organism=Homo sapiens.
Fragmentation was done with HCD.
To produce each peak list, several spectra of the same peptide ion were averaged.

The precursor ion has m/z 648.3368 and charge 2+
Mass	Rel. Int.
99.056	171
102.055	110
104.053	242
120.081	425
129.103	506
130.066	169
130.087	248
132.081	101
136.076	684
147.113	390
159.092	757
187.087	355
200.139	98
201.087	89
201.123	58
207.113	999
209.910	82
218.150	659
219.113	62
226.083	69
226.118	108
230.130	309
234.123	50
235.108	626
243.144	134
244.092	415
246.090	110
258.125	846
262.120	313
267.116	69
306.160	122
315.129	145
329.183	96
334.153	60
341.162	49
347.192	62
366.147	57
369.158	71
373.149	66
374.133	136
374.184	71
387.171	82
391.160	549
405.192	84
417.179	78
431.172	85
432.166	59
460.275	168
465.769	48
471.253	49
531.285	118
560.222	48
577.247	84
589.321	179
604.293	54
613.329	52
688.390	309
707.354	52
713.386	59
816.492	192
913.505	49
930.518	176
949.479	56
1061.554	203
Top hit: AYMNKVELEAK - 0.99
Intensity explained: 53%; Cleavages seen: 9 of 10
What each peak is:
147.113: y1
218.150: y2
347.192: y3
460.275: y4
589.321: y5
688.390: y6
816.492: y7
930.518: y8
465.769: y8²⁺
1061.554: y9
531.285: y9²⁺
235.108: b2
366.147: b3
707.354: b6
949.479: b8
129.103: y1-H2O
130.087: y1-NH3
200.139: y2-H2O
201.123: y2-NH3
329.183: y3-H2O
913.505: y8-NH3
604.293: y10-NH3²⁺
207.113: a2
201.087: int(EA)
243.144: int(NK)
246.090: int(MN)
374.184: int(MNK)
471.253: int(NKVE)
102.055: imm(E)
104.053: imm(M)
136.076: imm(Y)